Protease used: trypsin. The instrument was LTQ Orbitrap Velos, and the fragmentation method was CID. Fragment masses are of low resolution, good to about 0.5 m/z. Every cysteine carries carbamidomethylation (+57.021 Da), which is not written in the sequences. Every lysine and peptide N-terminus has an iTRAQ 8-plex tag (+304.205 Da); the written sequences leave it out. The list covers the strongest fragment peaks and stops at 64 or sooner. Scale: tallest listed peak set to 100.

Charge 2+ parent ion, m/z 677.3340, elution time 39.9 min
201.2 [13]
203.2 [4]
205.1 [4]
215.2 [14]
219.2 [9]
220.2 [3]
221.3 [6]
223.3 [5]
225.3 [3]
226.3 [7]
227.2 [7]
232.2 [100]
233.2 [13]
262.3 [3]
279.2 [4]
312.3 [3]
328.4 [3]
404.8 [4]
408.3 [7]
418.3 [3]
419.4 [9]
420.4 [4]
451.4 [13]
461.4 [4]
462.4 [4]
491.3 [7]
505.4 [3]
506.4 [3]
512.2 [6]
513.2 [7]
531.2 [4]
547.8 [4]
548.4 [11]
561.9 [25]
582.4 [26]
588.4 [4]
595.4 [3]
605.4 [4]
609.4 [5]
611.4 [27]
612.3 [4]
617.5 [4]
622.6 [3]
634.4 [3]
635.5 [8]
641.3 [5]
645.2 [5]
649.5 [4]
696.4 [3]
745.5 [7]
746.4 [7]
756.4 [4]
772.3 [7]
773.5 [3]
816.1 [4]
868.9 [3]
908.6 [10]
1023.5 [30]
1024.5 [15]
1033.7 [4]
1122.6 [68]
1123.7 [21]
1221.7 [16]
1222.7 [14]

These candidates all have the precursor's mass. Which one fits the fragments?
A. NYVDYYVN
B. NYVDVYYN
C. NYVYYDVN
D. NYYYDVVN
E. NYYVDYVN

Candidate D, NYYYDVVN.

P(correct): 0.99
Fragment ions:
m/z 232.2: y2
m/z 1122.6: b6
m/z 1023.5: b5
m/z 582.4: b2
m/z 1123.7: b6 isotope
m/z 1221.7: b7
m/z 1024.5: b5 isotope
m/z 215.2: y2-NH3
m/z 1222.7: b7 isotope
m/z 908.6: b4
m/z 419.4: b1
m/z 745.5: b3
m/z 609.4: y5